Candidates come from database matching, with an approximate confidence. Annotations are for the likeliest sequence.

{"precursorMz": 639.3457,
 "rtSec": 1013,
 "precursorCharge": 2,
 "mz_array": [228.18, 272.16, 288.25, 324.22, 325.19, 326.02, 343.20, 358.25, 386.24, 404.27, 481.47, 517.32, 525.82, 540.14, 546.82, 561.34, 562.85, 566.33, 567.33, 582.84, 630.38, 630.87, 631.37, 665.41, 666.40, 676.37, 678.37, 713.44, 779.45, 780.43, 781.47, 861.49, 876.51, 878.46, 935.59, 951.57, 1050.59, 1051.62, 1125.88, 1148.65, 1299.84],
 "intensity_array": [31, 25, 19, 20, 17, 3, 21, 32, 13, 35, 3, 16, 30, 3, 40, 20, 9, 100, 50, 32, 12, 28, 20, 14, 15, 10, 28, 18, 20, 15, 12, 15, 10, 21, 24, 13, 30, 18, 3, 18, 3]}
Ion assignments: y2 +IR = 288.25 | y4 +YD = 566.33 | y5 +V = 665.41 | y6 +N = 779.45 | y9 +TGL = 1050.59 | y9++ = 525.82 | y10++ +N = 582.84 | b2 +IN = 228.18 | b4 +TG = 386.24 | y5-H2O++ = 324.22 | b5-H2O = 481.47 | a4 = 358.25 | parent-H2O++ = 630.38 | y4 M+1 = 567.33 | y9 M+1 = 1051.62
Hits:
1. INTGLNVYDIR | 99%
Backbone bonds with an ion: 7 of 10
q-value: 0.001
Source protein: Vacuolar serine-type carboxypeptidase ATG42 (ATG42, P38109)
Taxon: Saccharomyces cerevisiae
Peptide ends: one end was not made by the enzyme

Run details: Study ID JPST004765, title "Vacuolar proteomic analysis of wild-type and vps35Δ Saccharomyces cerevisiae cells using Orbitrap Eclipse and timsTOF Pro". The sample derives from Saccharomyces cerevisiae. Recorded for this sample: strain: BY4741; material: isolated vacuoles; genotype: wild type; time: stationary phase. Proteins were cut into peptides with trypsin. Low-resolution MS/MS; allow 0.5 m/z on fragment masses.